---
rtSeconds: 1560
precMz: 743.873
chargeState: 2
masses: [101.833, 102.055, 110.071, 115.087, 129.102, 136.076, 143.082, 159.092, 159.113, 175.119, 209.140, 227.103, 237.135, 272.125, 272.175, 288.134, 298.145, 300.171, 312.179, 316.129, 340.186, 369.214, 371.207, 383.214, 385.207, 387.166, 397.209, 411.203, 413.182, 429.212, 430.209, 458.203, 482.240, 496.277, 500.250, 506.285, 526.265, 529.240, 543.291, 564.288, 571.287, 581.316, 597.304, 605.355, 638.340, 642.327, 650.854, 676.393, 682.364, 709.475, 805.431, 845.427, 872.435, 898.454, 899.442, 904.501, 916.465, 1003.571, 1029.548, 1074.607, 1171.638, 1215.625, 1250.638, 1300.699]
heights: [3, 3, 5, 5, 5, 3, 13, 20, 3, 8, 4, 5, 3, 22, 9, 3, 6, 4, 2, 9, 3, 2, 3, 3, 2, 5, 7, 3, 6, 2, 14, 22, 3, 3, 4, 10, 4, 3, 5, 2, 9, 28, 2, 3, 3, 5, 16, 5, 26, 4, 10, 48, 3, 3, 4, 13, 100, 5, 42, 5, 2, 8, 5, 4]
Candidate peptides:
* AAEWIAYTPTAHR: probable, 90%
Chemical formula: C68H99N19O19
Monoisotopic mass: 1485.7365 Da
Matched intensity: 74%
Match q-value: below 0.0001
Species: Akkermansia muciniphila
Fragment assignments: y1 (175.119), y2 (312.179), y3 (383.214), y5 (581.316), y6 (682.364), y7 (845.427), y8 (916.465), y9 (1029.548), y10 (1215.625), b2 (143.082), b3 (272.125), b4 (458.203), b5 (571.287), b6 (642.327), y5-NH3 (564.288), y8-H2O (898.454), y8-NH3 (899.442), a2 (115.087), a4 (430.209), a5 (543.291), WI-CO internal (272.175), EW-CO internal (288.134), WI internal (300.171), EW internal (316.129), WIA internal (371.207), AEW internal (387.166), EWI-H2O internal (411.203), EWI internal (429.212), AEWI internal (500.250), Imm-E (102.055), Imm-H (110.071), Imm-Y (136.076), Imm-W (159.092)

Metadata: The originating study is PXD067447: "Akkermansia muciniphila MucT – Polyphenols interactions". The sample material stems from Akkermansia muciniphila ATCC BAA-835. Recorded for this sample: strain: MucT (ATCC BAA-835); material: cells; medium: basal medium; treatment: vehicle control; time: 12 h. Cleaved with trypsin. Which instrument and fragmentation? Orbitrap Exploris 480 and HCD.